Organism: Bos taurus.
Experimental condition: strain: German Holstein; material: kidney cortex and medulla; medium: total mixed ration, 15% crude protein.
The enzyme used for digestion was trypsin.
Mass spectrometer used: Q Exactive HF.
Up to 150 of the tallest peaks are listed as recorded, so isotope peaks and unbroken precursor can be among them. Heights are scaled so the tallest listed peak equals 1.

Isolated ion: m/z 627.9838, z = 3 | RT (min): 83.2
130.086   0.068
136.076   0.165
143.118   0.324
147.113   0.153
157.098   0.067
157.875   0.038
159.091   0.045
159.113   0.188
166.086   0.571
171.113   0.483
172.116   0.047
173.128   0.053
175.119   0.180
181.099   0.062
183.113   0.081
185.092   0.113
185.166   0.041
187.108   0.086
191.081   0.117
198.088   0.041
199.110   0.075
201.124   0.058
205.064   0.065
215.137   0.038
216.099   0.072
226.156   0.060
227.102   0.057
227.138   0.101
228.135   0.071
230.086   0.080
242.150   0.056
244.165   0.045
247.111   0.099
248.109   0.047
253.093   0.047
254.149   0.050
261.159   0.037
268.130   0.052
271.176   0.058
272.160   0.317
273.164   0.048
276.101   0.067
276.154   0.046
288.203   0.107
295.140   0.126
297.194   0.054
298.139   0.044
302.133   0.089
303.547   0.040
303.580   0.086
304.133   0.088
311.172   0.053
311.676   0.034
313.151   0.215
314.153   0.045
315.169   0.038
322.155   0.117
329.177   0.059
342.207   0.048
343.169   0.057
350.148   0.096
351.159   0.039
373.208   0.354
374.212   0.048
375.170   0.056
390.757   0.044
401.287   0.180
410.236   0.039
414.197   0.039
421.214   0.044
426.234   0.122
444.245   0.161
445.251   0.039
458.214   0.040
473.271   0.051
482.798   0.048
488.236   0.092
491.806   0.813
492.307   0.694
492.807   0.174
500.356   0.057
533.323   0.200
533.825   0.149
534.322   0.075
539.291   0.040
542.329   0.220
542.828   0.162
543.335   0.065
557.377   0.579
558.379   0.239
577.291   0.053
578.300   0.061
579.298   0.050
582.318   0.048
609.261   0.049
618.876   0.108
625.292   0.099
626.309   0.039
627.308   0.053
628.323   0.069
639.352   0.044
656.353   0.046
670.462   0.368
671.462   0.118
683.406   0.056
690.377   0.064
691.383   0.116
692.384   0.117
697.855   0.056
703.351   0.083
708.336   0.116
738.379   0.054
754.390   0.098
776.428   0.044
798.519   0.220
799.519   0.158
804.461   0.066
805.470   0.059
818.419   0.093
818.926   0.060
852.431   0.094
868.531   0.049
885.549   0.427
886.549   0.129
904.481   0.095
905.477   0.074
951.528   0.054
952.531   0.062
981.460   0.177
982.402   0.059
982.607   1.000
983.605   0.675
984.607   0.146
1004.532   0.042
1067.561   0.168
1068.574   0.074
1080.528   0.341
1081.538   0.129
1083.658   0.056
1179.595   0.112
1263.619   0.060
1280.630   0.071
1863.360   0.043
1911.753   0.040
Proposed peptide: VM(+15.99)GALNTVVENLHDPEK (99%)
Elemental formula: C80H132N22O28S; Calculated monoisotopic mass: 1880.9302 Da; Precursor error: -0.3 ppm; Intensity explained: 17%; Bonds covered: 14 of 16; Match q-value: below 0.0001; Protein match: Cytoglobin (CYGB, E1BMU2); Protein's organism: Bos taurus; Precursor neutral mass: 1880.930 Da
Peak annotations:
m/z 130.086: y1-NH3
m/z 147.113: y1
m/z 183.113: b2-CH4SO
m/z 187.108: y3(2+)
m/z 247.111: b2
m/z 276.154: y2
m/z 304.133: b3
m/z 311.172: b4-CH4SO
m/z 313.151: y5(2+)
m/z 373.208: y3
m/z 374.212: y3 M+1
m/z 375.170: b4
m/z 488.236: y4
m/z 625.292: y5
m/z 697.855: b13(2+)
m/z 703.351: b7
m/z 738.379: y6
m/z 754.390: y13(2+)
m/z 818.419: y15(2+)
m/z 818.926: y15(2+) M+1
m/z 852.431: y7
m/z 981.460: y8
m/z 1080.528: y9
m/z 1081.538: y9 M+1
m/z 1179.595: y10
m/z 1263.619: y11-NH3
m/z 1280.630: y11